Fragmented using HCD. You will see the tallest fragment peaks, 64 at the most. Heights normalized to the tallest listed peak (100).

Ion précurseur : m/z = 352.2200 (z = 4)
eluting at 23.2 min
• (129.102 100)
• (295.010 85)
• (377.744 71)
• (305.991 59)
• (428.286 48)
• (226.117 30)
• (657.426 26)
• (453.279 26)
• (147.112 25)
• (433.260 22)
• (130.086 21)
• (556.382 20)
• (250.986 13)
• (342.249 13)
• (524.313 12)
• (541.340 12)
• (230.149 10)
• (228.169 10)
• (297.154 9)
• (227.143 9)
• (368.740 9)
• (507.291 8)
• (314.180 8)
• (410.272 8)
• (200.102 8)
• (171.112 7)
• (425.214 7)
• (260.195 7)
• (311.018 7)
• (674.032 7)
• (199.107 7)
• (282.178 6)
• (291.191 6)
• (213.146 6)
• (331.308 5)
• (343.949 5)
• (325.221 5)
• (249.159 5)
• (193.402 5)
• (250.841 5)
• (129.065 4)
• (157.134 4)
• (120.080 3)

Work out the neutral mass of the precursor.
Computed: 1404.851 Da. Method: (m/z − 1.00728) × 4.

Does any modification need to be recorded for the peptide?
No.

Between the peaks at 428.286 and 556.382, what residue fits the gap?
Between the peaks lies a gap of 128.096, matching lysine (K), for which the residue mass is 128.095.

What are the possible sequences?
KVPQAQPTKPALK
Estimated confidence: very likely, 90%

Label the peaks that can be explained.
y1-H2O 129.102; y1-NH3 130.086; y1 147.112; internal PT-CO 171.112; internal PT 199.107; internal QA 200.102; internal PQ 226.117; b4(2+) 227.143; b2 228.169; internal TK 230.149; y2 260.195; internal PAL 282.178; internal PQA 297.154; b3 325.221; y7-H2O(2+) 368.740; y7(2+) 377.744; y4-H2O 410.272; internal PQAQ 425.214; y4 428.286; y8-NH3(2+) 433.260; b4 453.279; b5-NH3 507.291; b5 524.313; y5 556.382; y6 657.426